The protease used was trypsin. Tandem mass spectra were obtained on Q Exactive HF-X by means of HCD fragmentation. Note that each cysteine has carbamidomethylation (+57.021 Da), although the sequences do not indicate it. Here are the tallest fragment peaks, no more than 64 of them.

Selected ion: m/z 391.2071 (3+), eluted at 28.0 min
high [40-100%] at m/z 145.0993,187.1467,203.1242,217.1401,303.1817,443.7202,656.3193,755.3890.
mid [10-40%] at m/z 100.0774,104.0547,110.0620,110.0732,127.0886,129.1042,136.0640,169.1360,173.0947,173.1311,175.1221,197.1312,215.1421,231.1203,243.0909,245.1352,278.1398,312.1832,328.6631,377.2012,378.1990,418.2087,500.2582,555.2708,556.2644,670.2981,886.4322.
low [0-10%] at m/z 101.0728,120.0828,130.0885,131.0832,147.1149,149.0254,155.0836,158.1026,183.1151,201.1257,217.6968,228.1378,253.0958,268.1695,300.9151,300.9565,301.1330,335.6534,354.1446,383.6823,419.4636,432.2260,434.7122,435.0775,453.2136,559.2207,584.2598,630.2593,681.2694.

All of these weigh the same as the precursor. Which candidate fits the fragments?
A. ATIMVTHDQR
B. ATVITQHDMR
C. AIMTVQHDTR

A (ATIMVTHDQR). b and y ions that find a matching peak: 13 for A, 3 for B and 5 for C.

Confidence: secure, 99%
Interpreted peaks: 101.0728 imm(Q), 104.0547 imm(M), 110.0732 imm(H), 145.0993 a_2, 155.0836 b_2-H2O, 173.0947 b_2, 173.1311 internal VT-CO, 175.1221 y_1, 183.1151 internal VT-H2O, 187.1467 internal TI-CO, 197.1312 internal TI-H2O, 201.1257 internal VT, 203.1242 internal MV-CO, 215.1421 internal TI, 217.1401 internal IM-CO, 231.1203 internal MV, 245.1352 internal IM, 253.0958 internal HD, 268.1695 b_3-H2O, 278.1398 y_4²⁺, 303.1817 y_2, 328.6631 y_5²⁺, 354.1446 internal THD, 378.1990 y_6²⁺, 418.2087 y_3, 434.7122 y_7-H2O²⁺, 443.7202 y_7²⁺, 453.2136 internal VTHD, 500.2582 y_8²⁺, 555.2708 y_4, 656.3193 y_5, 755.3890 y_6, 886.4322 y_7